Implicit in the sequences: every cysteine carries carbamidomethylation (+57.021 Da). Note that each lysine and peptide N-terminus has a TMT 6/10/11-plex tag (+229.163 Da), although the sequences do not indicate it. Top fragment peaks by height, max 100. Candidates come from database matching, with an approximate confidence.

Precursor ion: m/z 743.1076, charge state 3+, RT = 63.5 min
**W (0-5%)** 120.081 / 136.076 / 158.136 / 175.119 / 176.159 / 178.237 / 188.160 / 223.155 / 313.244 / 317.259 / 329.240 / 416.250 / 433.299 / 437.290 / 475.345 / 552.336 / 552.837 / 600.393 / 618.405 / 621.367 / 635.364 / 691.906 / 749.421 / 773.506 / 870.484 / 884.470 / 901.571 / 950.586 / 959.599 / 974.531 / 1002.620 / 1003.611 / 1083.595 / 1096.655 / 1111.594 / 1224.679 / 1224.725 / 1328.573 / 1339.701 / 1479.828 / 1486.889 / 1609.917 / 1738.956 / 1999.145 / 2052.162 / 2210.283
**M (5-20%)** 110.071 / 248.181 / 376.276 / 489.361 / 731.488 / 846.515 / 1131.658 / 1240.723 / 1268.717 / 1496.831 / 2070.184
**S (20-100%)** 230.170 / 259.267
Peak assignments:
y1: 376.276
y2: 489.361
y3: 618.405
y4: 731.488
y5: 846.515
y6: 959.599
y7: 1096.655
b1: 416.250
b2: 773.506
b3: 901.571
b4: 1002.620
b5: 1131.658
b6: 1268.717
b8: 1496.831
b9: 1609.917
b10: 1738.956
y3-18: 600.393
a6: 1240.723
Imm-H: 110.071
whole tag: 230.170
Suggested sequence: WKQTEHLDLELK
ID confidence: 0.99
Lower-ranked matches: none
Modifications: only the fixed ones
Elemental formula: C94[13C]12H170N21[15N]3O27
Calculated monoisotopic mass: 2226.2981 Da
Error: +1.3 ppm
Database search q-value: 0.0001
Organism: Bacillus subtilis
Neutral mass: 2226.301 Da
Order taken from the database: none

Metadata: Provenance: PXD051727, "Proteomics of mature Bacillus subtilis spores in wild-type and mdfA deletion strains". The analysed material came from Bacillus subtilis PY79. Recorded for this sample: strain: PY79; material: mature spores; extract: high pH reversed-phase peptide fraction; fraction: 5. Proteins were subjected to digestion with trypsin. Mass spectrometer used: Orbitrap Fusion.